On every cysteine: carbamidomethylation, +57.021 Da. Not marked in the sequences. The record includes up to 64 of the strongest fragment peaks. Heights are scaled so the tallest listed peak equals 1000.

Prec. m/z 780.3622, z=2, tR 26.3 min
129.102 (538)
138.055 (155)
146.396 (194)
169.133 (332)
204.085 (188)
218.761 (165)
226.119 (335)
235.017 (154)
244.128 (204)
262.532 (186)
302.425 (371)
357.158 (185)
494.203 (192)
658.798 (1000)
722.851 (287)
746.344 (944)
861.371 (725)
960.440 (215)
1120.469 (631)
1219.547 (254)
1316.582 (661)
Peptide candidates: {"DKPVCVN[Deamidated]TYGSYR": 0.99}
Intensity explained: 69%
Protein match: Cartilage acidic protein 1 (CRTAC1, Q9NQ79)
Residues: 573-585
Protein's organism: Homo sapiens
Measured neutral mass: 1558.710 Da
Marked peaks: 658.798 -> y11^2+, 746.344 -> y6, 861.371 -> y7, 1316.582 -> y11, 1120.469 -> y9, 226.119 -> b2-18, 722.851 -> y12^2+, 1219.547 -> y10, 960.440 -> y8, 244.128 -> b2, 357.158 -> int. PVC

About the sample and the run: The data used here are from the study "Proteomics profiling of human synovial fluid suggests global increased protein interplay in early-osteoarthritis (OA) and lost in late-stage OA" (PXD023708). Sample organism: Homo sapiens. Experimental condition: material: synovial fluid; clinical group: knee osteoarthritis. Peptides were produced with trypsin as the protease. Instrument: Q Exactive HF-X; fragmentation: HCD.